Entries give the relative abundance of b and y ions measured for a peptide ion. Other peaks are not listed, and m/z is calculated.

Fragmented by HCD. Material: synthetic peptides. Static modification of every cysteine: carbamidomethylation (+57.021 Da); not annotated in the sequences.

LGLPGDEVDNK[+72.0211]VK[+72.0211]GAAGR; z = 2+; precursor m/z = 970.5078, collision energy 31
171.113 8 b(2)
175.119 18 y(1)
232.140 24 y(2)
284.197 9 b(3)
303.178 20 y(3)
374.215 9 y(4)
431.236 57 y(5)
553.298 2 b(6)
631.352 48 y(6)
682.341 3 b(7)
730.421 17 y(7)
781.409 4 b(8)
828.913 100 y(15)^2
885.455 17 y(16)^2
896.436 3 b(9)
930.537 11 y(8)
1044.580 27 y(9)
1159.607 27 y(10)
1258.675 14 y(11)
1309.663 1 b(12)
1387.718 4 y(12)
1502.745 3 y(13)
1559.766 5 y(14)
1656.819 12 y(15)

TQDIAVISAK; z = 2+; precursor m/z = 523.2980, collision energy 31
147.113 100 y(1)
218.150 13 y(2)
230.114 39 b(2)
305.182 21 y(3)
345.140 12 b(3)
418.266 7 y(4)
458.225 3 b(4)
472.774 5 y(9)^2
517.334 12 y(5)
588.372 19 y(6)
701.456 8 y(7)
816.483 28 y(8)
944.541 2 y(9)

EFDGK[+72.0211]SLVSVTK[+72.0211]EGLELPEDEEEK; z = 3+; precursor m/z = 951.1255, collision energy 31
147.113 22 y(1)
276.155 9 y(2)
277.118 3 b(2)
392.145 4 b(3)
405.198 7 y(3)
438.185 15 y(7)^2
449.167 2 b(4)
534.241 10 y(4)
615.790 3 y(10)^2
618.311 4 b(11)^2
649.268 9 y(5)
649.283 9 b(5)
718.369 3 b(12)^2
736.315 1 b(6)
778.310 7 y(6)
808.880 6 y(13)^2
849.399 2 b(7)
859.404 12 y(14)^2
875.363 100 y(7)
908.939 8 y(15)^2
948.467 8 b(8)
952.455 19 y(16)^2
988.447 20 y(8)
1001.989 2 y(17)^2
1035.499 4 b(9)
1058.531 5 y(18)^2
1102.047 40 y(19)^2
1102.054 40 b(19)^2
1117.490 17 y(9)
1202.105 18 y(20)^2
1230.616 15 y(21)^2
1287.595 35 y(11)
1288.610 13 b(22)^2
1353.132 2 b(23)^2
1416.638 2 y(12)
1717.801 5 y(14)
1903.902 1 y(16)

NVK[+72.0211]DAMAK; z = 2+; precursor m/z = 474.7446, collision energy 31
147.113 32 y(1)
214.119 25 b(2)
218.150 20 y(2)
268.131 1 y(5)^2
349.190 4 y(3)
368.189 16 y(6)^2
414.235 11 b(3)
417.723 19 y(7)^2
420.228 23 y(4)
529.262 3 b(4)
535.254 27 y(5)
600.299 6 b(5)
731.339 1 b(6)
735.371 100 y(6)
834.439 6 y(7)

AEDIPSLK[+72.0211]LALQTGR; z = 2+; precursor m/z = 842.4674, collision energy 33
175.119 10 y(1)
201.087 11 b(2)
232.140 4 y(2)
316.114 56 b(3)
333.188 5 y(3)
429.198 3 b(4)
461.247 6 y(4)
574.331 10 y(5)
628.372 15 y(11)^2
645.368 19 y(6)
758.452 18 y(7)
958.568 17 y(8)
1071.652 7 y(9)
1158.684 12 y(10)
1255.737 100 y(11)
1368.821 2 y(12)
1483.848 2 y(13)

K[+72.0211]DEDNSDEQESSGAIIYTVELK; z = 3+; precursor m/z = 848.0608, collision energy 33
147.113 58 y(1)
260.197 100 y(2)
316.150 54 b(2)
389.239 62 y(3)
445.193 31 b(3)
488.308 19 y(4)
589.356 18 y(5)
891.444 13 y(16)^2

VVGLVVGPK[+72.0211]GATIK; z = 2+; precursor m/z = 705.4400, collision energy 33
147.113 27 y(1)
199.144 24 b(2)
256.166 68 b(3)
260.197 6 y(2)
361.245 9 y(3)
369.250 64 b(4)
393.740 7 y(7)^2
422.250 8 y(8)^2
468.318 21 b(5)
489.303 7 y(5)
689.419 6 y(6)
786.472 32 y(7)
843.493 100 y(8)
942.562 86 y(9)
1041.630 42 y(10)
1211.736 28 y(12)

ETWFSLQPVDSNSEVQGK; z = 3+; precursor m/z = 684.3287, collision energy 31
147.113 50 y(1)
204.134 25 y(2)
216.134 18 y(4)^2
231.098 24 b(2)
332.193 16 y(3)
417.177 20 b(3)
431.261 13 y(4)
482.223 2 y(9)^2
560.304 8 y(5)
564.245 10 b(4)
580.283 29 y(11)^2
647.336 26 y(6)
651.277 2 b(5)
744.370 18 y(14)^2
761.379 15 y(7)
764.361 2 b(6)
848.411 34 y(8)
892.420 7 b(7)
963.438 100 y(9)
989.473 10 b(8)
1062.506 19 y(10)
1159.559 34 y(11)

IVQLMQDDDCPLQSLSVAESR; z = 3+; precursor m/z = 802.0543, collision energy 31
175.119 99 y(1)
213.160 18 b(2)
262.151 49 y(2)
341.218 100 b(3)
381.211 2 y(7)^2
391.194 22 y(3)
454.302 32 b(4)
462.231 17 y(4)
545.299 16 y(10)^2
561.299 62 y(5)
585.343 23 b(5)
648.331 93 y(6)
673.840 15 y(12)^2
713.401 3 b(6)
731.354 1 y(13)^2
761.415 32 y(7)
848.447 94 y(8)
943.455 2 b(8)
976.506 63 y(9)
1032.472 12 y(18)^2
1058.482 6 b(9)
1089.590 14 y(10)
1146.036 6 y(20)^2
1186.643 24 y(11)
1218.513 8 b(10)
1315.566 3 b(11)
1428.650 2 b(12)
1461.700 2 y(13)